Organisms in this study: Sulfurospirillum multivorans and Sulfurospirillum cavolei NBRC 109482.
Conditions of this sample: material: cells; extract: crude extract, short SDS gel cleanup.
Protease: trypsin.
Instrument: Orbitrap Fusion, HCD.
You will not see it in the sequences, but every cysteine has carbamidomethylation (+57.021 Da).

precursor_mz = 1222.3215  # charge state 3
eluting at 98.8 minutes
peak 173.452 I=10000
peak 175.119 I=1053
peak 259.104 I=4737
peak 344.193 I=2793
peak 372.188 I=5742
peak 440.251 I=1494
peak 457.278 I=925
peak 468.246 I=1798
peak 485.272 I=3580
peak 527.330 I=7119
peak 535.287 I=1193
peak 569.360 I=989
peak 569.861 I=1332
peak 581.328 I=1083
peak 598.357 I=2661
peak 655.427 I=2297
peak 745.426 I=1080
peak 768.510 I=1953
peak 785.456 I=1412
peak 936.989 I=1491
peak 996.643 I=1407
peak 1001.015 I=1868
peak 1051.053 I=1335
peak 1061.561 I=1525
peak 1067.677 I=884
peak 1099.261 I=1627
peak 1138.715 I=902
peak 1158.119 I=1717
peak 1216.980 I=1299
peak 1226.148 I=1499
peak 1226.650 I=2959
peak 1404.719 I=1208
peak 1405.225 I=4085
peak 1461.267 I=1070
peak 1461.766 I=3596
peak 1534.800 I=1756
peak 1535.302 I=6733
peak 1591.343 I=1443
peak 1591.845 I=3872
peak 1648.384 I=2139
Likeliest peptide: SGNIILFIDEIHTIVGAGASEGSMDAANILKPALAR [90%]
Theoretical neutral mass: 3663.9294 Da
Intensity explained: 40%
Fragment matches: 175.119 -> y1 | 527.330 -> y5 | 655.427 -> y6 | 768.510 -> y7 | 569.360 -> y11++ | 259.104 -> b3 | 372.188 -> b4 | 485.272 -> b5 | 598.357 -> b6 | 745.426 -> b7 | 468.246 -> b5-NH3 | 581.328 -> b6-NH3 | 344.193 -> a4 | 457.278 -> a5 | 569.861 -> y11++ 13C